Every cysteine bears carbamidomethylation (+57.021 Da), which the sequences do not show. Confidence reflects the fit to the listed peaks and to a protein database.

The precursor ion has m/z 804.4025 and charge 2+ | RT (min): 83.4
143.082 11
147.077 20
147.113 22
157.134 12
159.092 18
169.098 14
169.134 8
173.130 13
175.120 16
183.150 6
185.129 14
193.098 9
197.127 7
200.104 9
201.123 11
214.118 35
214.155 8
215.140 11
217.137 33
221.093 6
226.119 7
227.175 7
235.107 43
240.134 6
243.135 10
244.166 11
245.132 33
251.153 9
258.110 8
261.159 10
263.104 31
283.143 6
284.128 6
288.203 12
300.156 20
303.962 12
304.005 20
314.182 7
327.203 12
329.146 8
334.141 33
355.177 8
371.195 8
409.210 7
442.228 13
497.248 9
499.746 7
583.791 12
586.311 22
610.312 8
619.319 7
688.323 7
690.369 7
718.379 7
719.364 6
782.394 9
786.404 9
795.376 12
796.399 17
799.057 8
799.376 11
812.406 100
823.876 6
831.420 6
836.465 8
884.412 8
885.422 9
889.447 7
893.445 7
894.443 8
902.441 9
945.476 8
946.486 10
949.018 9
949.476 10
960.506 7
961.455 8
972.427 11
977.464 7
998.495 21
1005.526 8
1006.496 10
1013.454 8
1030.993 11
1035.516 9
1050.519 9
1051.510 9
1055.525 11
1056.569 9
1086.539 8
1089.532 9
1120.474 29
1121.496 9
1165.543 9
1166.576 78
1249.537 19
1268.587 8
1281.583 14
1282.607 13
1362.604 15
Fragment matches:
175.120 → y1
586.311 → y4
812.406 → y6
998.495 → y7
499.746 → y7^2
1166.576 → y9
583.791 → y9^2
143.082 → b2
214.118 → b3
327.203 → b4
442.228 → b5
610.312 → b7
796.399 → b8
893.445 → b9
795.376 → y6-17
1051.510 → y8-18
300.156 → internal ALD
355.177 → internal PAW
371.195 → internal AALD
159.092 → imm W
First choice: AAALDPAWPEPWQR [very high]
PTMs: none
Molecular formula: C75H106N20O20
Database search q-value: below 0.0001
Protein: Tetratricopeptide repeat protein 5 (TTC5, Q0P5H9)
Position in protein: 250-263

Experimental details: Species of origin: Bos taurus. The sample: material: testes parenchyma. The protease here was trypsin. Instrument: Q Exactive (fragmentation by HCD).